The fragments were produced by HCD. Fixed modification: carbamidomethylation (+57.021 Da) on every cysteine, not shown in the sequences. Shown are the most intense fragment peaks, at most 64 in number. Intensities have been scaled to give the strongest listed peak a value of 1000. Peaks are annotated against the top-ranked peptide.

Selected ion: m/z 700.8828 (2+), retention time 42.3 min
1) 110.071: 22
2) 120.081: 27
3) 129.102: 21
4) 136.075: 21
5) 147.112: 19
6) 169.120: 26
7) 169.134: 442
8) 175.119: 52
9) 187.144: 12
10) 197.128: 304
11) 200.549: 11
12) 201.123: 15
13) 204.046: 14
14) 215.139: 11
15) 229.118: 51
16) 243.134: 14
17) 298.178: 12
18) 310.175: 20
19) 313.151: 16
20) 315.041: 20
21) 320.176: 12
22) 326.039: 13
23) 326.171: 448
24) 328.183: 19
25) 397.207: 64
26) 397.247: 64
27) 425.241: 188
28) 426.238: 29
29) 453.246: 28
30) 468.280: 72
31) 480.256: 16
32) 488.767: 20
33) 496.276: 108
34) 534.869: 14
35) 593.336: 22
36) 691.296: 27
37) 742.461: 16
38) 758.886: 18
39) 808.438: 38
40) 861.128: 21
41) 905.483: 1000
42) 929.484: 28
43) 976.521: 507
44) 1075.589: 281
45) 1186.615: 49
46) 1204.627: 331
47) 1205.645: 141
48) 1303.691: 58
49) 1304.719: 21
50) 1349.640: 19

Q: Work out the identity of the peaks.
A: 905.483 is y8+, 976.521 is y9+, 326.171 is b3+, 169.134 is a2+, 1204.627 is y11+, 197.128 is b2+, 1075.589 is y10+, 425.241 is b4+, 496.276 is b5+, 468.280 is a5+, 397.207 is internal EVAP, 397.247 is a4+, 1303.691 is y12+, 175.119 is y1+, 229.118 is internal VE, 1186.615 is y11-H2O+, 808.438 is y7+, 453.246 is y8++, 120.081 is imm. F, 488.767 is y9++, 480.256 is y4+, 313.151 is internal PSQ, 201.123 is internal LS, 298.178 is a3+

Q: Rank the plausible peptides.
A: PVEVAPSQLSAFR
Posterior probability: 99%

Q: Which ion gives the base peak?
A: At m/z 905.483 the ion is y8+, which denotes the last 8 residues (PSQLSAFR), charge 1+.

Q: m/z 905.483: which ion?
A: It is y8+ at m/z 905.483: the last 8 residues (PSQLSAFR), charge 1+.

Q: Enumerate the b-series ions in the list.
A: b2, b3, b4 and b5.